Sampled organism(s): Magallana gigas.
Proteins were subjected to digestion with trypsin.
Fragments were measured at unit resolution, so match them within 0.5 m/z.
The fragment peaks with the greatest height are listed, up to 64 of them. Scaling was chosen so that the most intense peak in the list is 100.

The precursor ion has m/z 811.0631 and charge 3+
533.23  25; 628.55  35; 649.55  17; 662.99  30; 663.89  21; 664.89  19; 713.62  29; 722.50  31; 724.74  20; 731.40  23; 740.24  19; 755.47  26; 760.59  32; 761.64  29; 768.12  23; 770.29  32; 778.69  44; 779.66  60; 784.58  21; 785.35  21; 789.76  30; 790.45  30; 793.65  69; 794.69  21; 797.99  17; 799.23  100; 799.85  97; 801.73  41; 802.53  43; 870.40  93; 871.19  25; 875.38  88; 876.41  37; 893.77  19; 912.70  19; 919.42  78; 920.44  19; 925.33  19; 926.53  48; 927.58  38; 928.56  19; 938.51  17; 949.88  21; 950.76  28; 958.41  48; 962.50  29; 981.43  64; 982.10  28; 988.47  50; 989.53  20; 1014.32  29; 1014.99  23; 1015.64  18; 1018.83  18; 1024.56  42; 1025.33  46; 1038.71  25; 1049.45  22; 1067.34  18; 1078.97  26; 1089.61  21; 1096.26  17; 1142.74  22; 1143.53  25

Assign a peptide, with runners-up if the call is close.
LKLPGNSEEDTASTLDNLEEQK (99%)

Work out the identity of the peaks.
533.23 -> y4, 628.55 -> b12++, 722.50 -> b14++, 760.59 -> y6, 778.69 -> b15++, 875.38 -> y7, 876.41 -> y7 isotope, 893.77 -> b17++, 949.88 -> b18++, 988.47 -> y8, 989.53 -> y8 isotope, 1078.97 -> b20++, 1089.61 -> y9

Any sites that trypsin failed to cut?
Yes: after K2 (1 in all).

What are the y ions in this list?
y4, y6, y7, y8 and y9.

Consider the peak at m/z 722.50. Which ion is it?
The ion b14++ gives the peak at m/z 722.50; it corresponds to the first 14 residues (LKLPGNSEEDTAST), charge 2+.

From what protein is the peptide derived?
Titin (CGI_10016808, K1R2G8), residues 535 to 556; it is shared, with other genes numbering 2.